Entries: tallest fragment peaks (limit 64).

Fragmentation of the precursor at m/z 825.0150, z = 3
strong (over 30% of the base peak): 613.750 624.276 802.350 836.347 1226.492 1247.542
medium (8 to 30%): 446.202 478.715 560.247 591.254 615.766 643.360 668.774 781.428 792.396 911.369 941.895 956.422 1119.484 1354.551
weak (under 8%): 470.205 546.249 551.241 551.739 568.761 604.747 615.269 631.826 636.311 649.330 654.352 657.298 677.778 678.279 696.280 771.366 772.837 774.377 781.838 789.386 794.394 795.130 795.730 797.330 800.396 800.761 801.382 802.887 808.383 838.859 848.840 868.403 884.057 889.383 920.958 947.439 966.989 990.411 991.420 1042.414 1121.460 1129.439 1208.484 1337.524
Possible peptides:
1. RN[+0.9840]SMTPNPGYQPSMNTSDMMGR, probability 95%
Modified residues: deamidation on N2
Error: -2.4 ppm
Matched intensity: 80%
Bond coverage: 12 of 21
Protein match: AT-rich interactive domain-containing protein 1A (Arid1a, A2BH40)
Species: Mus musculus
Observed mass: 2472.023 Da
Residues whose order the peaks leave open: R1-T5, P6-N7, P8-G9, S17-D18, G21-R22
Annotated peaks:
- 696.280: y6
- 797.330: y7
- 911.369: y8
- 1042.414: y9
- 1129.439: y10
- 1226.492: y11
- 613.750: y11 2+
- 1354.551: y12
- 677.778: y12 2+
- 836.347: y15 2+
- 941.895: y17 2+
- 591.254: b5
- 802.350: b7
- 956.422: b9
- 478.715: b9 2+
- 1119.484: b10
- 560.247: b10 2+
- 1247.542: b11
- 624.276: b11 2+
- 781.838: b14 2+
- 838.859: b15 2+
- 889.383: b16 2+
- 990.411: b18 2+
- 1121.460: b20 2+
- 1208.484: y11-H2O
- 604.747: y11-H2O 2+
- 1337.524: y12-NH3
- 668.774: y12-H2O 2+
- 470.205: b9-NH3 2+
- 551.241: b10-H2O 2+
- 551.739: b10-NH3 2+
- 615.269: b11-H2O 2+
- 615.766: b11-NH3 2+
- 772.837: b14-H2O 2+
- 446.202: int(PGYQ)
- 657.298: int(PNPGYQ)
- 678.279: y12 2+ 13C

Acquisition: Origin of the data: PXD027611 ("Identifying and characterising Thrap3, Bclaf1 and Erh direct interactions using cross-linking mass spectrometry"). In terms of species, the sample is from Mus musculus. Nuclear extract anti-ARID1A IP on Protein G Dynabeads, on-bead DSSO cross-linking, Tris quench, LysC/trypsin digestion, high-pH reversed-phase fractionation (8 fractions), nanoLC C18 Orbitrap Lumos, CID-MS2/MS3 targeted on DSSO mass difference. Sample conditions: strain: mouse embryonic stem cells; material: nuclear extract; treatment: DSSO cross-linking; extract: anti-ARID1A immunoprecipitation, high-pH reversed-phase fractionated. Cleaved with trypsin. Peptides were fragmented with CID and the spectra were recorded on Orbitrap Fusion Lumos.